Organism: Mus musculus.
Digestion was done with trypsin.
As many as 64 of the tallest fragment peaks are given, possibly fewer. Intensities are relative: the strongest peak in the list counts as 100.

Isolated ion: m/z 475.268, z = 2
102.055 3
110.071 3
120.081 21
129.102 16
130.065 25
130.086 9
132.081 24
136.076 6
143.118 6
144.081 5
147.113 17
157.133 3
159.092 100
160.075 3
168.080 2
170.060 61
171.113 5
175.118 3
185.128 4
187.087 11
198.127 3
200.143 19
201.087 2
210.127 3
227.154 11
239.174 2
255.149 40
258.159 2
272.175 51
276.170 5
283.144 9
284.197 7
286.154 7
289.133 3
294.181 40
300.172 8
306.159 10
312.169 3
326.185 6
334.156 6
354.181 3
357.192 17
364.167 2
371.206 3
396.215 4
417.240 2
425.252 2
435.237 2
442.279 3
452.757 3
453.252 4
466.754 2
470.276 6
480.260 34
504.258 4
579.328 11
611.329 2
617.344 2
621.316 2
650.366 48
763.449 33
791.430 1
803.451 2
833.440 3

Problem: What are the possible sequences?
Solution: {"WLAVWFK": 0.99}

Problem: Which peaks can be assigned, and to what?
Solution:
147.113: y1
294.181: y2
480.260: y3
579.328: y4
650.366: y5
763.449: y6
300.172: b2
371.206: b3
470.276: b4
129.102: y1-H2O
130.086: y1-NH3
276.170: y2-H2O
272.175: a2
442.279: a4
466.754: precursor-NH3^2
143.118: internal-AV-CO
157.133: internal-LA-CO
171.113: internal-AV
185.128: internal-LA
258.159: internal-VW-CO
284.197: internal-LAV
286.154: internal-VW
306.159: internal-WF-CO
334.156: internal-WF
357.192: internal-AVW
504.258: internal-AVWF
120.081: Imm-F
159.092: Imm-W